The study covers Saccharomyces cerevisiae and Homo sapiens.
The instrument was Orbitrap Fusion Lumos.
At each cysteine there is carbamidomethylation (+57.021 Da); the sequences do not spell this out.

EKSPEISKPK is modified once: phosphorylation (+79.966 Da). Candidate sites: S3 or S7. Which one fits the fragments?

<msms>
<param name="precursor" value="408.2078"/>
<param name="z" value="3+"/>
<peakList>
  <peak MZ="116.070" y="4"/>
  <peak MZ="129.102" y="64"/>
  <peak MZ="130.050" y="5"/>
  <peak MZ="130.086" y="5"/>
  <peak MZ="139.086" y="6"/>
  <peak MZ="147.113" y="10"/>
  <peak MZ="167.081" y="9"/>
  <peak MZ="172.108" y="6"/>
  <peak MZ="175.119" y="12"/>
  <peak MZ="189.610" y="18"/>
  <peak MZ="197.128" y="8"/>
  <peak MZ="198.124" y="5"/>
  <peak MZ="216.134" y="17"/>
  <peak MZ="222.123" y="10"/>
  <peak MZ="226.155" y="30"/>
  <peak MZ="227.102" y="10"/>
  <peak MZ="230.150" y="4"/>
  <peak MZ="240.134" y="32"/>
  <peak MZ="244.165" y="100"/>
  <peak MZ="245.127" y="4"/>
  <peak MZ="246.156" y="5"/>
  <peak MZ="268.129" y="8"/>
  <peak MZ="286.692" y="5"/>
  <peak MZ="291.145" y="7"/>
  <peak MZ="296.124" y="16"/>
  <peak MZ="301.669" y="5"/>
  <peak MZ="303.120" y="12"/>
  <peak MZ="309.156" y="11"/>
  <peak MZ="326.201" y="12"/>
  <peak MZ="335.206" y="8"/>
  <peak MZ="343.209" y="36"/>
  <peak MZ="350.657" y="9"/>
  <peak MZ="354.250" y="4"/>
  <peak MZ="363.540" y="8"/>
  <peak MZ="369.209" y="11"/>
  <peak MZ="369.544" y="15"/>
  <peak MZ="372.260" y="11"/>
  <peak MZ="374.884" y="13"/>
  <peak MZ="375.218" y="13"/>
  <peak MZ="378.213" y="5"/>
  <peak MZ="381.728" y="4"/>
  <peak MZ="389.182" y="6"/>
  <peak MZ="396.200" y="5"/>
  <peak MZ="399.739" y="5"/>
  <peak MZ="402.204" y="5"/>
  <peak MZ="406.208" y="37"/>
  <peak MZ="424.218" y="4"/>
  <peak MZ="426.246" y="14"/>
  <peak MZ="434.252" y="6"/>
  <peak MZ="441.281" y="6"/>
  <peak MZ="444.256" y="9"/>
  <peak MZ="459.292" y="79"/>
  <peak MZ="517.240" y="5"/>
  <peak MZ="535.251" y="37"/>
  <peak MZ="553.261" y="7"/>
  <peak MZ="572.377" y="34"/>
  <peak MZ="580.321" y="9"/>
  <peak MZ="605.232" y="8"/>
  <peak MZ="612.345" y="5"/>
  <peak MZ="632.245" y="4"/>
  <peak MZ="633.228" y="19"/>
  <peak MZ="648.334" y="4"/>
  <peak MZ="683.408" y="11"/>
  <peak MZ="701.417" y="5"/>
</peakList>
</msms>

On the basis of y4 at 459.292, y5 at 572.377 and y6 at 701.417, the site that fits is S3, not S7. The site is S3, and the peptide is written EKS[+79.9663]PEISKPK.

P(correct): 99%
Assigned peaks:
y1-H2O 129.10
y1-NH3 130.09
y1 147.11
y2-H2O 226.16
y4^2 230.15
b2-H2O 240.13
y2 244.17
y5^2 286.69
y3-H2O 354.25
y3 372.26
y7^2 399.74
precursor-H2O^3 402.20
b4-H3PO4 424.22
y8-H3PO4^2 434.25
y4-H2O 441.28
y4 459.29
b5-H3PO4 553.26
y5 572.38
b5-H2O 633.23
y6-H2O 683.41
y6 701.42